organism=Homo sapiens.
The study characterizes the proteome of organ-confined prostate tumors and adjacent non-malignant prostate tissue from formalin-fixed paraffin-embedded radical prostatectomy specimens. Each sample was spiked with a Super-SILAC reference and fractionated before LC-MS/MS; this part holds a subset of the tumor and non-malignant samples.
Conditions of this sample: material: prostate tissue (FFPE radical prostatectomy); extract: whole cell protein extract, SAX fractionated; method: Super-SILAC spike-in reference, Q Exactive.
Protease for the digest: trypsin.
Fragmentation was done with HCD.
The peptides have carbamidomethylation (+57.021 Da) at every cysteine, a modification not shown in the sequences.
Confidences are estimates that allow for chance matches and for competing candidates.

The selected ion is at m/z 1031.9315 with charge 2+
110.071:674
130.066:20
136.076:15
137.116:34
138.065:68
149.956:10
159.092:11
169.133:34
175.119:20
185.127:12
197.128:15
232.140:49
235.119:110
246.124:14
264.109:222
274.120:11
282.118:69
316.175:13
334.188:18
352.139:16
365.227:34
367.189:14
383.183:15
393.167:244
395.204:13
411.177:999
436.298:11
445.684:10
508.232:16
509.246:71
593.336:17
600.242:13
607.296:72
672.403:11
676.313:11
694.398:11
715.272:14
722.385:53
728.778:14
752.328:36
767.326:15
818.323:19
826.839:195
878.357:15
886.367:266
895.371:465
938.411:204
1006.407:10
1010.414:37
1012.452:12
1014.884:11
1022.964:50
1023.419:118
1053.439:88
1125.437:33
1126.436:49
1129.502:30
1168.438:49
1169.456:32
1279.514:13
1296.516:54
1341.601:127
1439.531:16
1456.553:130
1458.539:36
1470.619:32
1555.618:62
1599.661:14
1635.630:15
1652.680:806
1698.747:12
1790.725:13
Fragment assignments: 175.12 -> y1, 232.14 -> y2, 395.20 -> y3, 509.25 -> y4, 752.33 -> y6, 938.41 -> y7, 1053.44 -> y8, 1296.52 -> y10, 1456.55 -> y11, 728.78 -> y11++, 1555.62 -> y12, 1652.68 -> y13, 826.84 -> y13++, 274.12 -> b2, 411.18 -> b3, 508.23 -> b4, 607.30 -> b5, 767.33 -> b6, 1010.41 -> b8, 1125.44 -> b9, 1439.53 -> y11-NH3, 1635.63 -> y13-NH3, 818.32 -> y13-NH3++, 886.37 -> y14-H2O++, 393.17 -> b3-H2O, 878.36 -> b7-NH3, 246.12 -> a2, 383.18 -> a3, 1023.42 -> parent-NH3++, 169.13 -> internal PV-CO, 197.13 -> internal PV, 235.12 -> internal HP, 334.19 -> internal HPV, 600.24 -> internal PVCQD, 715.27 -> internal PVCQDD, 110.07 -> immonium H, 136.08 -> immonium Y, 159.09 -> immonium W
Top hit: SWHPVCQDDWNENYGR
Confidence: firm
Not ruled out: n/a
Calculated mass: 2061.8388 Da
Error: +4.7 ppm
Backbone bonds with an ion: 12 of 15
From protein: Transmembrane protease serine 2 (TMPRSS2, O15393)
Species: Homo sapiens